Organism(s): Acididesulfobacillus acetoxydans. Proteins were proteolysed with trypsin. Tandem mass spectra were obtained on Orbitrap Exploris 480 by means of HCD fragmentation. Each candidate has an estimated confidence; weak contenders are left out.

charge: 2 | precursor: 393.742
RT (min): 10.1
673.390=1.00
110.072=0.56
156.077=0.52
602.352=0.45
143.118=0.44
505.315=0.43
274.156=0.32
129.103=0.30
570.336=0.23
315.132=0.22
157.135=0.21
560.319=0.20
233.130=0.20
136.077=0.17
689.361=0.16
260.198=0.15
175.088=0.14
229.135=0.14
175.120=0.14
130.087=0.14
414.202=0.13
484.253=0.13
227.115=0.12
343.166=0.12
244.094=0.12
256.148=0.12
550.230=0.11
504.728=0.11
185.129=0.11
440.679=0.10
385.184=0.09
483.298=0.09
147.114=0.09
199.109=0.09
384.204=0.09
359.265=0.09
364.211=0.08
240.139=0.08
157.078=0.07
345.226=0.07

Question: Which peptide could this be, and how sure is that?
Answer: IANEVLK (98%)

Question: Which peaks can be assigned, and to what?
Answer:
m/z 673.390: y6
m/z 602.352: y5
m/z 129.103: y1-H2O
m/z 315.132: int(ANE)
m/z 157.135: a2
m/z 260.198: y2
m/z 130.087: y1-NH3
m/z 414.202: int(ANEV)
m/z 185.129: b2
m/z 147.114: y1
m/z 359.265: y3

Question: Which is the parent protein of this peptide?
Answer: 4-hydroxy-tetrahydrodipicolinate reductase (dapB, A0A8S0XA38), residues 174 to 180.

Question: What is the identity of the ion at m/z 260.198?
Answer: m/z 260.198: y2, the last 2 residues (LK), charge 1+.

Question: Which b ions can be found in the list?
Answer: b2.